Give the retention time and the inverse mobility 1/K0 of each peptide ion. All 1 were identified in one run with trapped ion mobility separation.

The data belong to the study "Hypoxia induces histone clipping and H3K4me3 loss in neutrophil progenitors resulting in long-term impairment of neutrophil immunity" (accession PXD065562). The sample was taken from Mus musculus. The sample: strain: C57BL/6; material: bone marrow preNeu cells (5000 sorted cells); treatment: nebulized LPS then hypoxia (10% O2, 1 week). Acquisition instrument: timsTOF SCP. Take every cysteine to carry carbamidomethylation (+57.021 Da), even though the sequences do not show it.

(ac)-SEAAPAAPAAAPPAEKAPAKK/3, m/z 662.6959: 13.7 min, 1/K0 0.938